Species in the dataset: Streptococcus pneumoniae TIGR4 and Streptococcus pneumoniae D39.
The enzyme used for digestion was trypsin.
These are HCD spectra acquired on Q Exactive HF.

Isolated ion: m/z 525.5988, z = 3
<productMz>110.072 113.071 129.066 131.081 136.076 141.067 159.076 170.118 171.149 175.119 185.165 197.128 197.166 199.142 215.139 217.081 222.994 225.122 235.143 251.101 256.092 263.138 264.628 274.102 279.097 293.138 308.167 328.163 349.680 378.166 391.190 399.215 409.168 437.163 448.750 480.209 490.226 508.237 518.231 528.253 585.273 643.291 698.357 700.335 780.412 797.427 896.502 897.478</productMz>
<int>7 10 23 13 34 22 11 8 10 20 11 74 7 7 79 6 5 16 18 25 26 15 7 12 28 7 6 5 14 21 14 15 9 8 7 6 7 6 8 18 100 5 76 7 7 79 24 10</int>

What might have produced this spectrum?
EIGTDYVVIGHSER
How sure: 0.99

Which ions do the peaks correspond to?
imm(H) at 110.072 | GT-CO internal at 131.081 | imm(Y) at 136.076 | GT-H2O internal at 141.067 | GT internal at 159.076 | VV-CO internal at 171.149 | y1 at 175.119 | VV internal at 199.142 | a2 at 215.139 | TD internal at 217.081 | b2-H2O at 225.122 | YV-CO internal at 235.143 | DY-CO internal at 251.101 | GTD-H2O internal at 256.092 | YV internal at 263.138 | y4^2 at 264.628 | GTD internal at 274.102 | DY internal at 279.097 | y5^2 at 293.138 | y6^2 at 349.680 | DYV internal at 378.166 | y3 at 391.190 | y7^2 at 399.215 | GTDY internal at 437.163 | y8^2 at 448.750 | y4 at 528.253 | y5 at 585.273 | y6 at 698.357 | y7-NH3 at 780.412 | y7 at 797.427 | y8 at 896.502

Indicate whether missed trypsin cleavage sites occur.
Zero.

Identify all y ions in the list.
y1, y3, y4, y5, y6, y7 and y8.

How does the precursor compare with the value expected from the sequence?
Theoretical m/z 525.5985; mass error +0.6 ppm.